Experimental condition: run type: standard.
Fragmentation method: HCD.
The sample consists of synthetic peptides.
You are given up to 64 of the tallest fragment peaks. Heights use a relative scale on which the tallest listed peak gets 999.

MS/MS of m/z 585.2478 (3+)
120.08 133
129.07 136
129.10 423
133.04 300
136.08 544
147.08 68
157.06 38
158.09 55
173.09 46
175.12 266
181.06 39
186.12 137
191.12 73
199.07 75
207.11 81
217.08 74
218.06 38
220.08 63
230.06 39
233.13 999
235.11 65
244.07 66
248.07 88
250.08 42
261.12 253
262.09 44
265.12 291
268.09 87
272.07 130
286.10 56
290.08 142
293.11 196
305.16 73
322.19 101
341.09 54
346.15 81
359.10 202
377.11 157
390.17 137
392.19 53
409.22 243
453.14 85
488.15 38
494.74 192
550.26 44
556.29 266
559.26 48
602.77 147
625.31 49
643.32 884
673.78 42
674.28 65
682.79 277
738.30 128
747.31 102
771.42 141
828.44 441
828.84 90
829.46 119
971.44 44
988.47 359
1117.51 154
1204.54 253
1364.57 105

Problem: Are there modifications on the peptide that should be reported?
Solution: Yes, the peptide carries carbamidomethylation on C4 and carbamidomethylation on C7.

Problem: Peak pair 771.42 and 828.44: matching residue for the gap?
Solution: Spacing 57.02 -> glycine (G), residue mass 57.02.

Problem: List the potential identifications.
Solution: PYEC[Carbamidomethyl]SEC[Carbamidomethyl]GKSFSFR, confident, 99%

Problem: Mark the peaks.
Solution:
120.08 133 immonium F
129.07 136 ?
129.10 423 ?
133.04 300 immonium C(cam)
136.08 544 immonium Y
147.08 68 ?
157.06 38 ?
158.09 55 y1-NH3
173.09 46 ?
175.12 266 y1
181.06 39 ?
186.12 137 GK internal
191.12 73 ?
199.07 75 SE-H2O internal
207.11 81 SF-CO internal
217.08 74 SE internal
218.06 38 C[Carbamidomethyl]G internal
220.08 63 C[Carbamidomethyl]S-CO internal
230.06 39 C[Carbamidomethyl]S-H2O internal
233.13 999 a2
235.11 65 SF internal
244.07 66 ?
248.07 88 C[Carbamidomethyl]S internal
250.08 42 ?
261.12 253 b2
262.09 44 EC[Carbamidomethyl]-CO internal
265.12 291 YE-CO internal
268.09 87 ?
272.07 130 EC[Carbamidomethyl]-H2O internal
286.10 56 ?
290.08 142 EC[Carbamidomethyl] internal
293.11 196 YE internal
305.16 73 y2-NH3
322.19 101 y2
341.09 54 ?
346.15 81 C[Carbamidomethyl]GK internal
359.10 202 EC[Carbamidomethyl]S-H2O internal
377.11 157 EC[Carbamidomethyl]S internal
390.17 137 b3
392.19 53 y3-NH3
409.22 243 y3
453.14 85 YEC[Carbamidomethyl] internal
488.15 38 ?
494.74 192 y8^2
550.26 44 y9-H2O^2
556.29 266 y4
559.26 48 y9^2
602.77 147 y10^2
625.31 49 y5-H2O
643.32 884 y5
673.78 42 y11-H2O^2
674.28 65 y11-NH3^2
682.79 277 y11^2
738.30 128 y12-H2O^2
747.31 102 y12^2
771.42 141 y6
828.44 441 y7
828.84 90 y13^2
829.46 119 ?
971.44 44 y8-NH3
988.47 359 y8
1117.51 154 y9
1204.54 253 y10
1364.57 105 y11

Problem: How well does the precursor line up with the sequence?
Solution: That is an error of -1.2 ppm, since the calculated m/z is 585.2485.

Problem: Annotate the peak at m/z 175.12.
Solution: The ion y1 accounts for m/z 175.12: the last residue (R), charge 1+.

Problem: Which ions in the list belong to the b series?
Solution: b2 and b3.